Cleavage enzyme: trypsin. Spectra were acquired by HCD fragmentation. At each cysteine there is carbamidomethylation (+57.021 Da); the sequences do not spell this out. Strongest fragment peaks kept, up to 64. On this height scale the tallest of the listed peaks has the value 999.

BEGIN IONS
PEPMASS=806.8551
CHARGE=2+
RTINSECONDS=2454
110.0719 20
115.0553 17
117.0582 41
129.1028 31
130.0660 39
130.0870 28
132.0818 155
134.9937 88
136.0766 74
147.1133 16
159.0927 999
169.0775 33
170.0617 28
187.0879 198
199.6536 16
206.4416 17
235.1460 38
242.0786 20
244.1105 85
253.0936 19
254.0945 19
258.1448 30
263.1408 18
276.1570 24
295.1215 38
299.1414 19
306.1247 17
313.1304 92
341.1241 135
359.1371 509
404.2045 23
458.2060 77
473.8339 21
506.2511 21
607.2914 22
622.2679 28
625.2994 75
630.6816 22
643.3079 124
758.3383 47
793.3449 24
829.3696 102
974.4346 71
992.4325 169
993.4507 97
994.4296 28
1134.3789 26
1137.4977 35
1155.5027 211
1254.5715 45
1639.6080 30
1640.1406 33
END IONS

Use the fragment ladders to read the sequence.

A precursor at m/z 806.8551 with charge 2+ means a neutral mass of 1611.696 Da.

Series: y; read from: C-terminus; start: water plus a proton (19.018):
y1 147.1133: +128.0955 = K
y2 276.1570: +129.0437 = E
y4 506.2511: +230.0941 = a mass that would fit E + T, or M + V
y5 643.3079: +137.0568 = H
y6 758.3383: +115.0304 = maybe D
y7 829.3696: +71.0313 = A
y8 992.4325: +163.0629 = Y
y9 1155.5027: +163.0702 = Y
y10 1254.5715: +99.0688 = V
End of the y ladder to MH+: 358.13 = an unresolved gap

b ladder as read from the N-terminus, with a proton (1.007) as the base:
b 359.1371: +358.1298 = an unresolved gap
b 458.2060: +99.0689 = V

Sequence with mass gaps: {358.1298}VYYA{115.0304}H{230.0941}EK.

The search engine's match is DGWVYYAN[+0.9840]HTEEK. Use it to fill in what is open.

358.1298 = DGW (calculated 358.128)
115.0304 = N[+0.9840] (calculated 115.027)
230.0941 = TE (calculated 230.090)
Whole peptide: calculated 1611.684 Da, measured 1611.696.

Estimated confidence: 99%
Peak labels:
147.1133 → y(1)
276.1570 → y(2)
506.2511 → y(4)
643.3079 → y(5)
758.3383 → y(6)
829.3696 → y(7)
992.4325 → y(8)
1155.5027 → y(9)
1254.5715 → y(10)
359.1371 → b(3)
458.2060 → b(4)
129.1028 → y(1)-H2O
130.0870 → y(1)-NH3
258.1448 → y(2)-H2O
625.2994 → y(5)-H2O
974.4346 → y(8)-H2O
1137.4977 → y(9)-H2O
341.1241 → b(3)-H2O
235.1460 → internal VY-CO
244.1105 → internal GW
253.0936 → internal N[+0.9840]H
263.1408 → internal VY
110.0719 → imm H
136.0766 → imm Y
159.0927 → imm W